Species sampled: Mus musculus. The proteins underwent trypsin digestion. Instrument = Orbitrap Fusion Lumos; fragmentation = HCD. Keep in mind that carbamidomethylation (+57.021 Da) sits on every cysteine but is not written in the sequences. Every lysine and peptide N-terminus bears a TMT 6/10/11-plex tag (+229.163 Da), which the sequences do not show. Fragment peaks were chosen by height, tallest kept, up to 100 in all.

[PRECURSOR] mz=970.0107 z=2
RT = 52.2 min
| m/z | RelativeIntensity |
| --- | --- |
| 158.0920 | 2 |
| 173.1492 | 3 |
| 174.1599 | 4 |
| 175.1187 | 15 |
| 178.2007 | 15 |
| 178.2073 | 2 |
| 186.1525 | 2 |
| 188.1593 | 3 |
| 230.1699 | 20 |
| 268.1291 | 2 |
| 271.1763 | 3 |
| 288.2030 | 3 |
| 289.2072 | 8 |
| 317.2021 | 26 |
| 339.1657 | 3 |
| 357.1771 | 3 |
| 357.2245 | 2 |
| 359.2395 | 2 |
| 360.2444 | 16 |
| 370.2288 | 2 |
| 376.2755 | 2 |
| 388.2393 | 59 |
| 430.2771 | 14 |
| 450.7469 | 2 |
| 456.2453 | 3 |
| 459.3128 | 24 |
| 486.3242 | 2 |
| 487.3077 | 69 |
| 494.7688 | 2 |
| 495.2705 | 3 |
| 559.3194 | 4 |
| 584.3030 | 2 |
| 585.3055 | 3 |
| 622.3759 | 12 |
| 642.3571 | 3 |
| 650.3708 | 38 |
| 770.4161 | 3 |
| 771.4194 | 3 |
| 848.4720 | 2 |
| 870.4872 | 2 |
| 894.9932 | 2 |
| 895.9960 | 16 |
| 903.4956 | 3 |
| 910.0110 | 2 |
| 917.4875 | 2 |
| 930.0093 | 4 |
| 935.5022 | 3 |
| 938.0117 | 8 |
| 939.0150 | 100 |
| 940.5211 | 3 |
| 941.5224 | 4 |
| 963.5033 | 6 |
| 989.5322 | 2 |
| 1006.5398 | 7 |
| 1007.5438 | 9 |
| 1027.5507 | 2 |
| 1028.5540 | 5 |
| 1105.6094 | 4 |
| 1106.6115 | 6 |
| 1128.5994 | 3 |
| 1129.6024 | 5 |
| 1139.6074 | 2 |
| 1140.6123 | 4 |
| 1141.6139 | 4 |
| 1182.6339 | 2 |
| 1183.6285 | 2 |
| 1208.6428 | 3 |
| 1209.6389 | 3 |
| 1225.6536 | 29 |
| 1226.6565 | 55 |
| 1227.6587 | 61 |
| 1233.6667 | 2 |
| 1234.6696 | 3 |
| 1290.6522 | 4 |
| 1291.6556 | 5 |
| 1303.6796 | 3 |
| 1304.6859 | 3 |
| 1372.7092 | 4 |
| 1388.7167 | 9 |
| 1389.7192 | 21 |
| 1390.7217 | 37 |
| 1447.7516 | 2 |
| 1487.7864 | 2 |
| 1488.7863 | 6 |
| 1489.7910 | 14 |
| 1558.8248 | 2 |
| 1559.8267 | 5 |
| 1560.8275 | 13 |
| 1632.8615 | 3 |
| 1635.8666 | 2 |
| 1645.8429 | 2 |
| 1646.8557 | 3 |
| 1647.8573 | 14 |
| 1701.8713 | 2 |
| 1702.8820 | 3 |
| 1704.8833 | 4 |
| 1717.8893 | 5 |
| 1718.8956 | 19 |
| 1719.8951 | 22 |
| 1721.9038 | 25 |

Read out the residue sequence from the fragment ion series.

Precursor m/z 970.0107, charge 2+, neutral mass 1938.007 Da.

y-ion ladder, read starting at the C-terminus, from H2O plus a proton (19.018):
y1 175.1187: +156.1009 = R
y2 288.2030: +113.0843 = L/I
y3 359.2395: +71.0365 = A
y4 430.2771: +71.0376 = A
y5 559.3194: +129.0423 = E
From the last y ion to the whole peptide (MH+): 1379.69 = a gap of unknown composition

Here is the b series, read from the N-terminus and starting from a proton (1.007):
b1 317.2021: +316.1948 = S with the terminal +229.16
b2 388.2393: +71.0372 = A
b3 487.3077: +99.0684 = V
b4 650.3708: +163.0631 = Y
b6 848.4720: +198.1012 = possibly P + T (order not shown)
b7 935.5022: +87.0302 = S
b8 1006.5398: +71.0376 = A
b9 1105.6094: +99.0696 = V
b10 1233.6667: +128.0573 = Q

The complement of y 559.3194 lies 147.04 from b 1233.6667: M(+15.99)

Combined: SAVY[198.1012 Da]SAVQM[Oxidation]EAALR. These steps give only the mass of each gap. Any L could be I.

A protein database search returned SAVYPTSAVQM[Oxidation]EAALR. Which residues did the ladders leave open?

Gap 198.1012 -> PT (198.100)
Whole peptide: calculated 1938.008 Da, measured 1938.007.

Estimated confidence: 0.99
Fragment ions:
  158.09 y1-NH3
  175.12 y1
  230.17 intact tag
  271.18 y2-NH3
  288.20 y2
  289.21 a1
  317.20 b1
  357.18 PTSA internal
  359.24 y3
  360.24 a2
  370.23 b2-H2O
  388.24 b2
  430.28 y4
  456.25 PTSAV internal
  459.31 a3
  487.31 b3
  559.32 y5
  584.30 PTSAVQ internal
  622.38 a4
  642.36 y6-CH4SO
  650.37 b4
  770.42 y7-CH4SO
  848.47 b6
  917.49 b7-H2O
  935.50 b7
  938.01 precursor-CH4SO++
  940.52 y9-CH4SO
  1006.54 b8
  1027.55 y10-CH4SO
  1105.61 b9
  1128.60 y11-CH4SO
  1225.65 y12-CH4SO
  1233.67 b10
  1388.72 y13-CH4SO
  1487.79 y14-CH4SO
  1558.82 y15-CH4SO